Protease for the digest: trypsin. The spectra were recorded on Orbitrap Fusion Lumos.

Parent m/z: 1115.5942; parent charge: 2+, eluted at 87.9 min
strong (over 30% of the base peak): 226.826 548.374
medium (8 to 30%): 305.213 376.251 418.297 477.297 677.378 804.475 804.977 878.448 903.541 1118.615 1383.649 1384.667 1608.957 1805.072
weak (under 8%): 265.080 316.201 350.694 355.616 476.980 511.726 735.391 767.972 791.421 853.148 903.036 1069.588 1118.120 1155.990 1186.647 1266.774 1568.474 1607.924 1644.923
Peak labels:
305.213  whole tag
376.251  b1
477.297  b2
548.374  y2
677.378  b4
791.421  b5
878.448  b6
1383.649  b10
Best hit: [TMTpro]-ATAENSWGFDWLPK[TMTpro] [near certain, 99%]
Mods: a TMTpro tag on the N-terminus and a TMTpro tag on K14; Explained intensity: 32%; Bond coverage: 7 of 13; Observed mass: 2229.174 Da; Order taken from the database: A3-E4, W7-D10, W11-L12, P13-K14